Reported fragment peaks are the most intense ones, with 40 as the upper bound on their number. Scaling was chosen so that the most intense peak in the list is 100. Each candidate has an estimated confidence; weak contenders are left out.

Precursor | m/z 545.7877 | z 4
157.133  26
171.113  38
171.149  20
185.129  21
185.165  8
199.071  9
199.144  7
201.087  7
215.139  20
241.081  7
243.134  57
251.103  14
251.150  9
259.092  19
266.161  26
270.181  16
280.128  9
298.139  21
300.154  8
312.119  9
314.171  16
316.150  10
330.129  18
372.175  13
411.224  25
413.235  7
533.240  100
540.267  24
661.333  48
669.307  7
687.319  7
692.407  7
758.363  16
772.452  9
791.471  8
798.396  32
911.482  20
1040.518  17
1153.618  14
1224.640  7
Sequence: ESVLEEAVVALELHKPC[Carbamidomethyl]EK - 99%
Modifications: carbamidomethylation on C17
Molecular formula: C95H158N24O32S
Mass error: +1.0 ppm
Explained intensity: 92%
Cleavages seen: 10 of 18
From protein: Probable cytosol aminopeptidase (pepA, A0AAE7DUG2)
Protein positions: 132-150
Protein's organism: Helicobacter pylori
Measured neutral mass: 2179.122 Da
Order not shown by the fragments: E1-V3, L4-E6, P16-K19
Ions assigned:
mz,ion
157.133,int(AL-CO)
171.113,int(AV)
171.149,int(VV-CO)
185.129,int(AL)
199.071,b2-H2O
199.144,int(VV)
201.087,int(EA)
215.139,int(LE-CO)
241.081,int(EE-H2O)
243.134,int(LE)
251.150,int(LH)
259.092,int(EE)
266.161,int(HK)
270.181,int(AVV)
298.139,b3-H2O
300.154,int(EAV)
312.119,int(EEA-H2O)
314.171,int(ALE)
316.150,b3
330.129,int(EEA)
372.175,int(LEE)
411.224,b4-H2O
533.240,y4
540.267,b5-H2O
661.333,y5
669.307,b6-H2O
687.319,b6
758.363,b7
798.396,y6
911.482,y7
1040.518,y8
1153.618,y9
1224.640,y10

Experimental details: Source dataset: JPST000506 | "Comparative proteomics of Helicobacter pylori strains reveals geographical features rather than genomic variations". Experimental condition: organism: Helicobacter pylori. Cleaved with trypsin.